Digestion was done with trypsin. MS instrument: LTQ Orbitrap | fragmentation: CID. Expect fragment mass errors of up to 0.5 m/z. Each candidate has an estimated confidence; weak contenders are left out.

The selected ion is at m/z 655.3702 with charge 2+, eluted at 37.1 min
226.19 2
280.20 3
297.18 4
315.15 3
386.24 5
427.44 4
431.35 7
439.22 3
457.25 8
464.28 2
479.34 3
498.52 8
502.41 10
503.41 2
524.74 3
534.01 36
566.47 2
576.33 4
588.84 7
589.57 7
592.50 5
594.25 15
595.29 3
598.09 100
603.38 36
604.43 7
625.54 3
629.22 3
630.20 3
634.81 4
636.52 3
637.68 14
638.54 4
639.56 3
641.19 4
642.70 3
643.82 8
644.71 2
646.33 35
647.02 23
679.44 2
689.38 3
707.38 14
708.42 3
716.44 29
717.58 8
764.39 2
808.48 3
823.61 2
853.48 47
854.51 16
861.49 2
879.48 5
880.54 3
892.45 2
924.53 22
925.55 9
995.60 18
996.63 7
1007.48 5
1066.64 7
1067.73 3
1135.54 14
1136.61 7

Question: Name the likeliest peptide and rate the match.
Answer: DKAAAHLTAGAKR, 0.99

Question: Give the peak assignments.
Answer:
598.09 → y12++
853.48 → y8
603.38 → y6
534.01 → y11++
646.33 → parent-H2O++
716.44 → y7
924.53 → y9
995.60 → y10
854.51 → y8 13C
594.25 → b6
1135.54 → b12
707.38 → b7
502.41 → y5
925.55 → y9 13C
457.25 → b5
717.58 → y7 13C
996.63 → y10 13C
604.43 → y6 13C
431.35 → y4
1136.61 → b12 13C
1066.64 → y11
386.24 → b4
879.48 → b9
1007.48 → b11
576.33 → b6-H2O
297.18 → b3-H2O
1067.73 → y11 13C
808.48 → b8
708.42 → b7 13C
595.29 → b6 13C
315.15 → b3
439.22 → b5-H2O
689.38 → b7-H2O
880.54 → b9 13C
679.44 → a7
861.49 → b9-H2O
503.41 → y5 13C
226.19 → b2-H2O

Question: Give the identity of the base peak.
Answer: m/z 598.09 is due to y12++, that is, the last 12 residues (KAAAHLTAGAKR), charge 2+.

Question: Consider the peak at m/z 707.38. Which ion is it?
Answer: The peak at m/z 707.38 is the ion b7, which here means the first 7 residues (DKAAAHL), charge 1+.

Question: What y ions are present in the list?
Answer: y4, y5, y6, y7, y8, y9, y10, y11 and y12.